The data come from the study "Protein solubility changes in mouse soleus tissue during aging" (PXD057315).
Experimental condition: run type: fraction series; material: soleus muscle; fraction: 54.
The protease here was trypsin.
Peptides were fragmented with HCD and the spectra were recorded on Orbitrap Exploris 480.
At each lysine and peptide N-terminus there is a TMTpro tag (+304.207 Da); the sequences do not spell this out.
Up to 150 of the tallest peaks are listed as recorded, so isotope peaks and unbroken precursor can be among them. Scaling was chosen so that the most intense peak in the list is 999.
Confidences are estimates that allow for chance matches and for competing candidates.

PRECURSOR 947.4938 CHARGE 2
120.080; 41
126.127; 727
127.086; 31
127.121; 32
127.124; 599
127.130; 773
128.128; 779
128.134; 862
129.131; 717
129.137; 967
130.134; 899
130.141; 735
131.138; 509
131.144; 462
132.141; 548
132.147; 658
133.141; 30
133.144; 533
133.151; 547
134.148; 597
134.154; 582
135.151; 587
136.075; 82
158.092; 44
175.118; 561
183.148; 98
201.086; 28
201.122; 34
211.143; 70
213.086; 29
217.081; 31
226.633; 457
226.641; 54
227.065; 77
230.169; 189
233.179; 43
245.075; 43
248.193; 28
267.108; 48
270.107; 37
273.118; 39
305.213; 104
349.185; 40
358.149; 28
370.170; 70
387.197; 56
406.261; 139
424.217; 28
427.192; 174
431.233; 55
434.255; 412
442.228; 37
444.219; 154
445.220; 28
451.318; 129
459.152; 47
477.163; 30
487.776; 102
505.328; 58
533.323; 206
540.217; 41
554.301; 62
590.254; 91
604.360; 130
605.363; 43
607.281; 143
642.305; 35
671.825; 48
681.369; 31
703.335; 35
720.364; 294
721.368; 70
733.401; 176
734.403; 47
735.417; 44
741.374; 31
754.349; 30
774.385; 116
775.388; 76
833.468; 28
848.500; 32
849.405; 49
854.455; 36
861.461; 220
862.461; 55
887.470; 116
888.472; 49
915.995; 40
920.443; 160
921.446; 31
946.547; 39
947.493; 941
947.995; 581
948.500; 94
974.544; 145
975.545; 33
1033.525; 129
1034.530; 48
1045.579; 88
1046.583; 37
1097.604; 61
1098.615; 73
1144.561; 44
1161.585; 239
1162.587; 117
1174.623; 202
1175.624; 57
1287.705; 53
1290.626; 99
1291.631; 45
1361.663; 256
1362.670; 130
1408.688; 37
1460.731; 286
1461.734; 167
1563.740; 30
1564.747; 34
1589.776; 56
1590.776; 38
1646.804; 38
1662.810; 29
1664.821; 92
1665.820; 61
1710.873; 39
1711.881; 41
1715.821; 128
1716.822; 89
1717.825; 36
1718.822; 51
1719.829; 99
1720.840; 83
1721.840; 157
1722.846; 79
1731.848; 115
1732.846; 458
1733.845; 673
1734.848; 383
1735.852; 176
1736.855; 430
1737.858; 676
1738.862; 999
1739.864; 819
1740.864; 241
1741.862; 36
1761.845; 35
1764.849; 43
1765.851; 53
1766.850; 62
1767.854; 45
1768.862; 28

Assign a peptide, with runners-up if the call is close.
* EVAEQLAEIYGPDR, near certain

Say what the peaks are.
175.12 is y1, 387.20 is y3, 444.22 is y4, 607.28 is y5, 720.36 is y6, 849.41 is y7, 920.44 is y8, 1033.53 is y9, 1161.59 is y10, 1290.63 is y11, 1361.66 is y12, 1460.73 is y13, 434.26 is b1, 533.32 is b2, 604.36 is b3, 733.40 is b4, 861.46 is b5, 974.54 is b6, 1045.58 is b7, 1174.62 is b8, 1287.71 is b9, 158.09 is y1-NH3, 273.12 is y2-NH3, 370.17 is y3-NH3, 427.19 is y4-NH3, 590.25 is y5-NH3, 703.34 is y6-NH3, 1144.56 is y10-NH3, 406.26 is a1, 505.33 is a2, 833.47 is a5, 946.55 is a6, 947.49 is parent++, 201.09 is int AE, 213.09 is int PD, 270.11 is int GPD, 442.23 is int AEQL, 136.08 is Imm-Y, 305.21 is whole tag, 126.13 is tag reporter, 127.12 is tag reporter, 127.12 is tag reporter, 127.13 is tag reporter, 128.13 is tag reporter, 128.13 is tag reporter, 129.13 is tag reporter, 129.14 is tag reporter, 130.13 is tag reporter, 130.14 is tag reporter, 131.14 is tag reporter, 131.14 is tag reporter, 132.14 is tag reporter, 132.15 is tag reporter, 133.14 is tag reporter, 133.14 is tag reporter, 133.15 is tag reporter, 134.15 is tag reporter, 134.15 is tag reporter, 135.15 is tag reporter, 445.22 is y4 isotope, 605.36 is b3 isotope, 721.37 is y6 isotope, 734.40 is b4 isotope, 862.46 is b5 isotope, 921.45 is y8 isotope, 948.00 is parent++ isotope, 948.50 is parent++ 2nd isotope, 975.55 is b6 isotope, 1034.53 is y9 isotope, 1046.58 is b7 isotope, 1162.59 is y10 isotope, 1175.62 is b8 isotope, 1291.63 is y11 isotope, 1362.67 is y12 isotope, 1461.73 is y13 isotope

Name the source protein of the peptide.
Dolichol-phosphate mannosyltransferase subunit 1 (Dpm1, O70152), residues 73 to 86.